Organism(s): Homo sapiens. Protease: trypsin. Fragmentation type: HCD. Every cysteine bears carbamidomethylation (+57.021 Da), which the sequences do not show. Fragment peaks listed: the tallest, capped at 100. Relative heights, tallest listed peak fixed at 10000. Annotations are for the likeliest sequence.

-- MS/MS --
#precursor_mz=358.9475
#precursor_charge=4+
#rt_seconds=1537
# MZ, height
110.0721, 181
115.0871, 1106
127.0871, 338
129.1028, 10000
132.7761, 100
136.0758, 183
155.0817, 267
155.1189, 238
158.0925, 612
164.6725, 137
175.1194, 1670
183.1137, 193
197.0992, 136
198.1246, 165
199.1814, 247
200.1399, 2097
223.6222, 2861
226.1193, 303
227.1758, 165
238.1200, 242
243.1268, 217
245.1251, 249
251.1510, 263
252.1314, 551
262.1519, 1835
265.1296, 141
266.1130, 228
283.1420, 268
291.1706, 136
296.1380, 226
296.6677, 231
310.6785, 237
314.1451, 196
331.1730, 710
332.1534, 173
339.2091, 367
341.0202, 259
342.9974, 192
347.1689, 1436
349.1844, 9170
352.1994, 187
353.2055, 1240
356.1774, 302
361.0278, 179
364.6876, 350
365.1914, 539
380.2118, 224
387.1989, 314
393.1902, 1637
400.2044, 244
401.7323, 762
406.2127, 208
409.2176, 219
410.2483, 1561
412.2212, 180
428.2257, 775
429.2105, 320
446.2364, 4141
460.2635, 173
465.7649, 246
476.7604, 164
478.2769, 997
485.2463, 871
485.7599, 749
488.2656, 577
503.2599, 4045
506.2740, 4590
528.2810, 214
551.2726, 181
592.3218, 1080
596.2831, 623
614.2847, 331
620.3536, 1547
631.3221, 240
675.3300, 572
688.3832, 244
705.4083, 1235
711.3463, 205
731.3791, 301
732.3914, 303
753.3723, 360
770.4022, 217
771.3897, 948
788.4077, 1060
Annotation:
  175.12 y1
  262.15 y2
  349.18 y3
  446.24 y4
  223.62 y4^2
  503.26 y5
  252.13 y5^2
  631.32 y6
  364.69 y7^2
  200.14 b2
  592.32 b6
  296.67 b6^2
  705.41 b7
  353.21 b7^2
  401.73 b8^2
  465.76 b9^2
  158.09 y1-NH3
  245.13 y2-NH3
  331.17 y3-H2O
  332.15 y3-NH3
  428.23 y4-H2O
  429.21 y4-NH3
  485.25 y5-H2O
  243.13 y5-H2O^2
  614.28 y6-NH3
  711.35 y7-NH3
  356.18 y7-NH3^2
  412.22 y8-H2O^2
  183.11 b2-NH3
  688.38 b7-NH3
  485.76 b10-NH3^2
  127.09 int PG-CO
  155.08 int PG
  198.12 int PQ-CO
  226.12 int PQ
  251.15 int HL
  283.14 int PQG
  296.14 int GTH
  352.20 int THL
  393.19 int PGTH
  409.22 int GTHL
  506.27 int PGTHL
  110.07 imm H
Candidate: AKPGTHLPQGPSSR, near certain
Chemical formula: C61H101N21O19; Precursor error: +1.8 ppm; Intensity explained: 63%; Bonds covered: 9 of 13; Protein match: TERF1-interacting nuclear factor 2 (TINF2, Q9BSI4); Precursor neutral mass: 1431.761 Da; Order not fixed by the main ion series: A1-K2, P3-H6